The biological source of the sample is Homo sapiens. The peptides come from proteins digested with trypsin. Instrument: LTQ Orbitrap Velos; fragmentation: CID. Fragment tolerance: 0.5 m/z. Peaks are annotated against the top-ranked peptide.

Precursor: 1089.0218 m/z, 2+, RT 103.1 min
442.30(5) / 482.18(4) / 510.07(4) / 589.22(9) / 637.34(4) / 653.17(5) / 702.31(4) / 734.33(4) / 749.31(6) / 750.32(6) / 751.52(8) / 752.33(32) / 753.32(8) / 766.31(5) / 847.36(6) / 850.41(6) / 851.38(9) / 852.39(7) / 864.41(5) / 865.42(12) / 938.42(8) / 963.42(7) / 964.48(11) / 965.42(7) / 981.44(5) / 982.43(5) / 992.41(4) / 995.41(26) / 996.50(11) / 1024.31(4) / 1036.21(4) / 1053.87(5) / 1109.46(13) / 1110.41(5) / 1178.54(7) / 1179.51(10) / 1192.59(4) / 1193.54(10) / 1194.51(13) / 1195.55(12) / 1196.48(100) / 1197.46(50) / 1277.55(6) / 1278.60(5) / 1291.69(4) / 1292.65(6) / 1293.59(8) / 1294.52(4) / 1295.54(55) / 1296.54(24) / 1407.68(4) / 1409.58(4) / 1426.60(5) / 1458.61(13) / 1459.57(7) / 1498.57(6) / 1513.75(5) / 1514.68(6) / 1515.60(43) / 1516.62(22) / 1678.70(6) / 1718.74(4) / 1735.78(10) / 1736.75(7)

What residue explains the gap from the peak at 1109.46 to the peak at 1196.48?
Taking the difference yields 87.02, in agreement with serine (S), residue mass 87.03.

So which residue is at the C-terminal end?
Lysine, symbol K.

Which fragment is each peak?
y5 (589.22), y6 +Y (752.33), y7 +V (851.38), y8 +S (938.42), y9 +G (995.41), y10 +N (1109.46), y11 +S (1196.48), y12 +V (1295.54), y13 +Y (1458.61), y14 +G (1515.60), y15 +Y (1678.70), y16 +G (1735.78), b9 (981.44), y6-18 (734.33), y11-18 (1178.54), y11-17 (1179.51), y12-18 (1277.55), y14-17 (1498.57), y14-18^2 (749.31), b5-17 (482.18), b7-17 (702.31), b8-18 (864.41), b8-17 (865.42), b9-18 (963.42), b9-17 (964.48), b14-18 (1407.68), y6 M+1 (753.32), b9-17 M+1 (965.42), y9 M+1 (996.50), y10 M+1 (1110.41), y11 M+1 (1197.46), y12 M+1 (1296.54), y13 M+1 (1459.57), y14 M+1 (1516.62), y16 M+1 (1736.75)

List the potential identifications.
1) IVDNGYGYVSNGSVYFDTAK[+8.0142] 0.99

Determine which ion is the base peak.
You are looking at y11 at m/z 1196.48, which corresponds to the last 11 residues (SNGSVYFDTAK), charge 1+.

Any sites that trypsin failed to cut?
Missed sites: 0.

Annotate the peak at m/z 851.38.
m/z 851.38 is identified as y7, representing the last 7 residues (VYFDTAK), charge 1+.

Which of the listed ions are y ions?
y5, y6, y7, y8, y9, y10, y11, y12, y13, y14, y15 and y16.